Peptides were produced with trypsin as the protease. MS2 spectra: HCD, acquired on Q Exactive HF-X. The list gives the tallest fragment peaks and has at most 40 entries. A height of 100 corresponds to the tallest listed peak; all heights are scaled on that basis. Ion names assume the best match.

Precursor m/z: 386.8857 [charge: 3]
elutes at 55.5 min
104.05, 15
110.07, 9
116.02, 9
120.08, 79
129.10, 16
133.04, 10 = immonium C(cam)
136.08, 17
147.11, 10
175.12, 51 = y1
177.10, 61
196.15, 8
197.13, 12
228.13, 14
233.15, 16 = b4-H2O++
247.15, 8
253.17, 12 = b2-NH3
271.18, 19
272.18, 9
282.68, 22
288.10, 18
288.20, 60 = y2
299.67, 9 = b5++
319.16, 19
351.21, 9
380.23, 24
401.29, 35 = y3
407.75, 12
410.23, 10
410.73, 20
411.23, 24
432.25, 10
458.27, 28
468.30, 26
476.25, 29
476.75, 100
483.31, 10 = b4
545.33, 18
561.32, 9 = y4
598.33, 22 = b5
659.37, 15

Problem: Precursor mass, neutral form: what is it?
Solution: Multiplying (m/z − 1.00728) by 3 gives a neutral mass of 1157.635 Da.

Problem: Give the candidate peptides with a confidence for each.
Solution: LRVNDC(cam)ILR
Estimated confidence: 0.99
Alternative assignments: none

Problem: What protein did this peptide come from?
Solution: Disks large homolog 2 (Dlg2, Q91XM9), residues 144 to 152 (not unique: other genes encoding it, 1).

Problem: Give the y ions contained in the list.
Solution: y1, y2, y3 and y4.

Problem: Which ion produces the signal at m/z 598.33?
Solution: m/z 598.33 is identified as b5, representing the first 5 residues (LRVND), charge 1+.

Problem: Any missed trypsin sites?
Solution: n = 1; after R2.